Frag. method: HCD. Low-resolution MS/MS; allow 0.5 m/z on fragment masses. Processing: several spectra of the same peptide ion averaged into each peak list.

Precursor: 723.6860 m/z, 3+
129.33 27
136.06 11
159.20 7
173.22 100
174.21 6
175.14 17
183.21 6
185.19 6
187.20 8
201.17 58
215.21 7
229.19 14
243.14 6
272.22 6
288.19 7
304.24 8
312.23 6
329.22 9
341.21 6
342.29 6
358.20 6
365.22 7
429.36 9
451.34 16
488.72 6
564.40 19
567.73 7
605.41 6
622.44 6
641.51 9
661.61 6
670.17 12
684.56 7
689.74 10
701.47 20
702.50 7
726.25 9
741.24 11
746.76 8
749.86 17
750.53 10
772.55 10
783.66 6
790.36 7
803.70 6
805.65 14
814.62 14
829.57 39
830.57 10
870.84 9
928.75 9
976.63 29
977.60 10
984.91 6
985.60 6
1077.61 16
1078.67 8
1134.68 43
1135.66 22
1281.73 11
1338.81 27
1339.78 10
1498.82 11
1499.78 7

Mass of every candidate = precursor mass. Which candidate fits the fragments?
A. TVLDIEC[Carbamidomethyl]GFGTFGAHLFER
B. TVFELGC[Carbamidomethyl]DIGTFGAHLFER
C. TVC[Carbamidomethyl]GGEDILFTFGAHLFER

The peptide is TVLDIEC[Carbamidomethyl]GFGTFGAHLFER (A).

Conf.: 0.99
Labelled peaks: 173.22 = a2, 175.14 = y1, 183.21 = b2-H2O, 201.17 = b2, 215.21 = b4^2, 304.24 = y2, 429.36 = b4, 451.34 = y3, 564.40 = y4, 641.51 = y11^2, 670.17 = y12^2, 701.47 = y5, 702.50 = y5 isotope, 749.86 = y13^2, 772.55 = y6, 803.70 = b15^2, 805.65 = y14-H2O^2, 814.62 = y14^2, 829.57 = y7, 830.57 = y7 isotope, 870.84 = y15^2, 928.75 = y16^2, 976.63 = y8, 977.60 = y8 isotope, 1077.61 = y9, 1078.67 = y9 isotope, 1134.68 = y10, 1135.66 = y10 isotope, 1281.73 = y11, 1338.81 = y12, 1339.78 = y12 isotope, 1498.82 = y13, 1499.78 = y13 isotope